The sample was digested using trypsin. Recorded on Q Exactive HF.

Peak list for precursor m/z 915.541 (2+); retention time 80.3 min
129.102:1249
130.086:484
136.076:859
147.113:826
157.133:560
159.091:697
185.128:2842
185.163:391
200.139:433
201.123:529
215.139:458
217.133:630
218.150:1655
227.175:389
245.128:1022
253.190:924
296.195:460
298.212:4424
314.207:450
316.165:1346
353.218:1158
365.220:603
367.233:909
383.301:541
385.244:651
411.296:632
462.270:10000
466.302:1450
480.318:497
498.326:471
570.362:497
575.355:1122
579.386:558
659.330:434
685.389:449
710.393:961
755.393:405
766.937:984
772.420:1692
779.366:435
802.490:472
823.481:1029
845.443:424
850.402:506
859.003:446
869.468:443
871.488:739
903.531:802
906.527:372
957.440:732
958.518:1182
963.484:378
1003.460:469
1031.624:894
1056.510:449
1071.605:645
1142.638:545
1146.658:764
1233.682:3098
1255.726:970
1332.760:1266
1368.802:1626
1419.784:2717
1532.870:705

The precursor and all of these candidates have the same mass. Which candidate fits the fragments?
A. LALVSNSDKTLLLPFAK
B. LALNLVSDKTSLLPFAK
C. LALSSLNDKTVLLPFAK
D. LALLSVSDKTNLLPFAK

Answer: D (LALLSVSDKTNLLPFAK). Matched fragment ions of the b and y series: 15 for A, 14 for B, 15 for C and 24 for D.

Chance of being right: 0.99
Matched peaks: y1 (147.113) | y2 (218.150) | y3 (365.220) | y4 (462.270) | y5 (575.355) | y7 (802.490) | y8 (903.531) | y9 (1031.624) | y10 (1146.658) | y11 (1233.682) | y12 (1332.760) | y13 (1419.784) | y13^2 (710.393) | y14 (1532.870) | y14^2 (766.937) | y15^2 (823.481) | y16^2 (859.003) | b2 (185.128) | b3 (298.212) | b4 (411.296) | b5 (498.326) | b11 (1142.638) | b12 (1255.726) | b13 (1368.802) | y1-18 (129.102) | y1-17 (130.086) | y2-18 (200.139) | y2-17 (201.123) | b5-18 (480.318) | b6-18 (579.386) | a2 (157.133) | a4 (383.301) | prec-18^2 (906.527) | int PF-28 (217.133) | int LL (227.175) | int PF (245.128) | int LLS-18 (296.195) | int LLS (314.207) | int PFA (316.165) | int ALLS (385.244)